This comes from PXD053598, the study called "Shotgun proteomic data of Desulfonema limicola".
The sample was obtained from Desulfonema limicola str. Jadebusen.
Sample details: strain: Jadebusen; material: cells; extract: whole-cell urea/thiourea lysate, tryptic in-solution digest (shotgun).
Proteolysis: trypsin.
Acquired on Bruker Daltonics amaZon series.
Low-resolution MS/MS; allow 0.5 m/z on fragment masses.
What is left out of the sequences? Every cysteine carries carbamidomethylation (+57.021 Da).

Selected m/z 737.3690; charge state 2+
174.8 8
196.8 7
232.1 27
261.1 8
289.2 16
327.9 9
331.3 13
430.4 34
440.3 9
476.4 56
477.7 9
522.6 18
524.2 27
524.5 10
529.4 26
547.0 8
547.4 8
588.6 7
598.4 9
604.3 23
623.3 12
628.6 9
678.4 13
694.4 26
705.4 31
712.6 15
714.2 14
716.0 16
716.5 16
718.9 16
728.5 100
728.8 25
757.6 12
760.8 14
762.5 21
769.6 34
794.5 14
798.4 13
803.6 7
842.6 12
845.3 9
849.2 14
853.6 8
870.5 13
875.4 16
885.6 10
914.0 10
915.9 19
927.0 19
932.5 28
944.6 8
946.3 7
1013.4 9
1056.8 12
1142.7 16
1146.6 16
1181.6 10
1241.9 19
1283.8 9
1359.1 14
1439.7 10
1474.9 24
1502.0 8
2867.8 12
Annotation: 547.4 = y4, 604.3 = y5 +G, 705.4 = y6 +T, 762.5 = y7 +G, 875.4 = y8 +I, 932.5 = y9 +G, 1146.6 = y11 +TI, 623.3 = y12(2+) +V, 712.6 = b7, 769.6 = b8 +G, 870.5 = b9 +T, 1056.8 = b11 +GE, 524.5 = b5-H2O, 694.4 = b7-H2O, 853.6 = b9-NH3, 842.6 = a9, 728.5 = p-H2O(2+)
Top hit: DLVTIGIGTGEQDR
Estimated probability: 99%
Molecular formula: C61H104N18O24 | Calculated monoisotopic mass: 1472.7471 Da | Precursor mass error: -16.0 ppm | Matched intensity: 36% | Bonds covered: 9 of 13 | Organism: Desulfonema limicola | Residues whose order the peaks leave open: D1-L2, T4-I5, Q12-R14